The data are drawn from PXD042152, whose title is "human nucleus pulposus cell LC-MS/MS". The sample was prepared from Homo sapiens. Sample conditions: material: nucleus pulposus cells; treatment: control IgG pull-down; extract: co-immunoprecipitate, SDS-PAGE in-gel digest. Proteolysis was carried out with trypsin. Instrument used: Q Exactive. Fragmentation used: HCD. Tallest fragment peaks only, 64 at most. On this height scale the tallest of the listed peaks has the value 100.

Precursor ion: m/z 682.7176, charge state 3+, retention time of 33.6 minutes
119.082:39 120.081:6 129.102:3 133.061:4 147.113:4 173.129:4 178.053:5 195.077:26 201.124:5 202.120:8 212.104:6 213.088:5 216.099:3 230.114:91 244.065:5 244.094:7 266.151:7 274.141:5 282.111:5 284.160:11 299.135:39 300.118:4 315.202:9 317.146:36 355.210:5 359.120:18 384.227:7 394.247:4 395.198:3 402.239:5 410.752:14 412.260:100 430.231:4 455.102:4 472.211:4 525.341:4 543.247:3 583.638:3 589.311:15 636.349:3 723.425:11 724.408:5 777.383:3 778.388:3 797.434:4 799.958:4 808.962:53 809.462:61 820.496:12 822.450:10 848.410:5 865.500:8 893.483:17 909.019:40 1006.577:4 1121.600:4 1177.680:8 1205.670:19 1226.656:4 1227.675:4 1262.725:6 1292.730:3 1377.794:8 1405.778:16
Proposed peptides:
1. TQSLPTRPPTFPPTIPPAK (very strong)
Elemental formula: C95H152N24O26
Monoisotopic mass: 2045.1310 Da
Error: +0.0 ppm
Bonds covered: 9 of 18
Taxon: Homo sapiens
Residues whose order the peaks leave open: T1-Q2, P5-R7, P8-F11, P12-T14, P17-A18
Matched peaks:
120.08 → imm F
129.10 → y1-H2O
147.11 → y1
201.12 → y2-NH3
202.12 → a2
212.10 → b2-H2O
213.09 → b2-NH3
216.10 → QS internal
230.11 → b2
266.15 → PPA internal
299.14 → b3-H2O
300.12 → b3-NH3
315.20 → y3
317.15 → b3
355.21 → PTR internal
394.25 → y4-H2O
402.24 → y8-NH3^2
410.75 → y8^2
412.26 → y4
430.23 → b4
525.34 → y5
799.96 → y15-H2O^2
808.96 → y15^2
809.46 → y15^2 13C
820.50 → y8
865.50 → y16^2
909.02 → y17^2
1226.66 → b11
1262.73 → y12